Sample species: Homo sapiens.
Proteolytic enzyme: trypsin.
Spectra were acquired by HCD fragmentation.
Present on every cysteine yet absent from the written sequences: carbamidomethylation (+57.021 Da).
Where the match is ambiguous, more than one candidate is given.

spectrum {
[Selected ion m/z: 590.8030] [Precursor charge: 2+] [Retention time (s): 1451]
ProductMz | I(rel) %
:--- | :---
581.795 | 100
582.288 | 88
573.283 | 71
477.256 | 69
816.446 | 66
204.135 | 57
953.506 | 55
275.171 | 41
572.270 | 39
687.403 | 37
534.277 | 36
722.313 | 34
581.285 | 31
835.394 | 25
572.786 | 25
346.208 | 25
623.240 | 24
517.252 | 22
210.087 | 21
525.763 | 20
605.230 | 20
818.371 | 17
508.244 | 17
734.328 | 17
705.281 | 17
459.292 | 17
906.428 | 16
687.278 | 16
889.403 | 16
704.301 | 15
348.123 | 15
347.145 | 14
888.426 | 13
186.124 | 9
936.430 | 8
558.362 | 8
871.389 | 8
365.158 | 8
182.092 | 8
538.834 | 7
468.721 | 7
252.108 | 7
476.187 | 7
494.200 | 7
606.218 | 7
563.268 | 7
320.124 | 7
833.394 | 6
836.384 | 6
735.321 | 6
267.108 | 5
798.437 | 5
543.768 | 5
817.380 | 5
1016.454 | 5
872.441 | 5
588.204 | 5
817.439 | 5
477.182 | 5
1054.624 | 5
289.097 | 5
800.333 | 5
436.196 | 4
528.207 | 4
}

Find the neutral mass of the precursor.
Result 1179.591 Da; calc: (m/z − 1.00728) × 2.

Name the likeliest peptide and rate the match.
(+42.01)-ANHEEVLAAGK - confident

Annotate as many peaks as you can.
204.135 y2
275.171 y3
346.208 y4
459.292 y5
558.362 y6
687.403 y7
816.446 y8
953.506 y9
477.256 y9(2+)
534.277 y10(2+)
365.158 b3
494.200 b4
623.240 b5
722.313 b6
835.394 b7
906.428 b8
186.124 y2-18
798.437 y8-18
525.763 y10-17(2+)
210.087 b2-18
347.145 b3-18
476.187 b4-18
605.230 b5-18
606.218 b5-17
704.301 b6-18
705.281 b6-17
817.380 b7-18
818.371 b7-17
888.426 b8-18
889.403 b8-17
581.795 parent-18(2+)
582.288 parent-17(2+)
252.108 internal NH
267.108 internal HE

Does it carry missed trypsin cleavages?
Zero missed sites.

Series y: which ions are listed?
y2, y3, y4, y5, y6, y7, y8, y9 and y10.

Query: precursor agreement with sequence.
A theoretical m/z of 590.8015 puts the error at +2.6 ppm.